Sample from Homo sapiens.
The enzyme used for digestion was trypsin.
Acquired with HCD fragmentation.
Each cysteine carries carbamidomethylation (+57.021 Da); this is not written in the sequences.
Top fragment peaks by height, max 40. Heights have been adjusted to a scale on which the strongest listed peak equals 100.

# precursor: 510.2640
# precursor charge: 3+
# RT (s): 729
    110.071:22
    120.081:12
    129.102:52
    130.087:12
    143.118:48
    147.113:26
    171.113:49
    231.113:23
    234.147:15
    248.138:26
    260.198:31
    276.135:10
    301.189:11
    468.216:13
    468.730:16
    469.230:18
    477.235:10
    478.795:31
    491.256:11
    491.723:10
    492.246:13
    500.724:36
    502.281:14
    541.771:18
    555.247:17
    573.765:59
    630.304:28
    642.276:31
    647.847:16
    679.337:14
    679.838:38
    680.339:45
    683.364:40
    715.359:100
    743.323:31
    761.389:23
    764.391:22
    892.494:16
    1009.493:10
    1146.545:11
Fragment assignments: H immonium (110.07), y(1)-18 (129.10), y(1)-17 (130.09), a(2) (143.12), y(1) (147.11), b(2) (171.11), y(2) (234.15), y(4) (477.24), y(9)(2+) (573.77), y(10)(2+) (630.30), y(11)(2+) (679.84), y(11)(2+) 13C (680.34), y(12)-64(2+) (683.36), y(12)(2+) (715.36)
Best match: VAVIHQM[Oxidation]KEDQSK
Match confidence: 99%
Calculated monoisotopic mass: 1527.7715 Da; Precursor mass error: -0.9 ppm; Share of listed intensity explained: 53%; Cleavages seen: 7 of 12